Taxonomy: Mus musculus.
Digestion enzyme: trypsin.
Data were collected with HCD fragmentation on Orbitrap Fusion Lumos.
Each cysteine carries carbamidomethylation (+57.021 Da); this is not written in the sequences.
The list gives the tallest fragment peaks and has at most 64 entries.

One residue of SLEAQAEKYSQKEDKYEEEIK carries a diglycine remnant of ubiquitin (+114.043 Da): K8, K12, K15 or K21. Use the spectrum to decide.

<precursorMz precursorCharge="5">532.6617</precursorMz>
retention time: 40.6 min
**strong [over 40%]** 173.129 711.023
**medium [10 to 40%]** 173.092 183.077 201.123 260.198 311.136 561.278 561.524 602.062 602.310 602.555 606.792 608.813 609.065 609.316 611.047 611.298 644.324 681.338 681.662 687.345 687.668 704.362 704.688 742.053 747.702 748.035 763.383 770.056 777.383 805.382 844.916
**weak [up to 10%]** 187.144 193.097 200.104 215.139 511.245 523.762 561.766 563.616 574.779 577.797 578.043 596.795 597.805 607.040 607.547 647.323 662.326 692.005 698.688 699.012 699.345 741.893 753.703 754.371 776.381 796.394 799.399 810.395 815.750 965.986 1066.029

The site is K8, and the peptide is written SLEAQAEK[GG]YSQKEDKYEEEIK. The site that agrees with b10++ at 611.298, y12++ at 763.383 and y13++ at 844.916 is K8 and not K12. It is K8, and not K15, that fits b10++ at 611.298, y12++ at 763.383 and y13++ at 844.916. It is K8, and not K21, that fits y2 at 260.198, b10++ at 611.298 and y13++ at 844.916.

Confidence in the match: 98%
Annotation: 173.129: a2 | 201.123: b2 | 260.198: y2 | 511.245: b5-H2O | 563.616: y13+++ | 611.298: b10++ | 644.324: y14+++ | 647.323: y5 | 687.345: y15+++ | 711.023: y16+++ | 753.703: y17+++ | 754.371: y12-H2O++ | 763.383: y12++ | 777.383: y18+++ | 810.395: y6 | 844.916: y13++ | 965.986: y14++ | 1066.029: y16++